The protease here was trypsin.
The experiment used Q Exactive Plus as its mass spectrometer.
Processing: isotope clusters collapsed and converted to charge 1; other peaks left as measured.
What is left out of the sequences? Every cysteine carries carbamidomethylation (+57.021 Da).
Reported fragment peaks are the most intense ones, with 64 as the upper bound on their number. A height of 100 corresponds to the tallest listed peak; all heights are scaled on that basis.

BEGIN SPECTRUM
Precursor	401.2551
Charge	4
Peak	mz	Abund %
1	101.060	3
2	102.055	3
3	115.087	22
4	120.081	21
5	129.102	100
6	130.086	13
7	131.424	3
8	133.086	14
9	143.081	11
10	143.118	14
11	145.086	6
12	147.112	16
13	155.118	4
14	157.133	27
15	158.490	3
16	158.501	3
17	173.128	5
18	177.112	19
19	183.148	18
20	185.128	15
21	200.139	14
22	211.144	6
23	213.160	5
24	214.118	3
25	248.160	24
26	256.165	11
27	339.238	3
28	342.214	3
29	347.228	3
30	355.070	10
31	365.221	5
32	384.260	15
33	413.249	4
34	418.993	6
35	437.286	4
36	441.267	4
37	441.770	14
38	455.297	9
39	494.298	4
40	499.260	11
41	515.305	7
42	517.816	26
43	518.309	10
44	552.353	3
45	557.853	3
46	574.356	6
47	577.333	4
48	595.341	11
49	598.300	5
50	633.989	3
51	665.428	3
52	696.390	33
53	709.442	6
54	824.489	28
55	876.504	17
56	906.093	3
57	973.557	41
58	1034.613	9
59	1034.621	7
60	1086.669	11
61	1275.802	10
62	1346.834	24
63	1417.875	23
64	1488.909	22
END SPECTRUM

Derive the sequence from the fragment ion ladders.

Precursor neutral mass is 1600.991 Da (m/z 401.2551, charge state 4+).

y ladder from the C-terminus, baseline water + proton = 19.018:
y1 147.112: +128.094 = K
y2 248.160: +101.048 = T
y3 347.228: +99.068 = V
y4 494.298: +147.070 = F
y5 595.341: +101.043 = T
y6 696.390: +101.049 = T
y7 824.489: +128.099 = K
y9 1034.621: +210.132 = a gap that may be L/I + P (this step gives no order)
y11 1275.802: +241.181 = a gap that may be K + L/I (this step gives no order)
y12 1346.834: +71.032 = A
y13 1417.875: +71.041 = A
y14 1488.909: +71.034 = A
Going from the last y ion to the whole peptide (MH+): 113.09 = L/I

From a start of one proton (1.007), the b ions read from the N-terminal end:
b2 185.128: +184.121 = a gap that may be A + L/I (this step gives no order)
b3 256.165: +71.037 = A
b5 455.297: +199.132 = a gap that may be A + K (this step gives no order)
b7 665.428: +210.131 = a gap that may be L/I + P (this step gives no order)

b 455.297 plus y 1275.802 differs from the neutral mass plus two protons by 128.09 = K
b 455.297 plus y 1034.621 differs from the neutral mass plus two protons by 113.09 = L/I
b 665.428 plus y 1034.621 differs from the neutral mass plus two protons by 97.04 = P
b 665.428 plus y 824.489 differs from the neutral mass plus two protons by 113.09 = L/I

The matched peptide is LAAAKLPIKTTFVTK, calculated mass 1600.992 Da. The masses do not tell L from I, so that choice is not read from the ladders.

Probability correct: 0.99
Fragment annotation: 115.087 -> internal AA-28, 120.081 -> Imm-F, 129.102 -> y1-18, 130.086 -> y1-17, 143.081 -> internal AA, 147.112 -> y1, 157.133 -> a2, 183.148 -> internal LP-28, 185.128 -> b2, 200.139 -> internal AK, 211.144 -> internal LP, 214.118 -> internal AAA, 248.160 -> y2, 256.165 -> b3, 339.238 -> internal KLP, 342.214 -> internal AAAK, 347.228 -> y3, 384.260 -> internal AAKL, 437.286 -> b5-18, 455.297 -> b5, 494.298 -> y4, 517.816 -> y9^2+, 574.356 -> y10^2+, 577.333 -> y5-18, 595.341 -> y5, 665.428 -> b7, 696.390 -> y6, 709.442 -> y13^2+, 824.489 -> y7, 1034.621 -> y9, 1275.802 -> y11, 1346.834 -> y12, 1417.875 -> y13, 1488.909 -> y14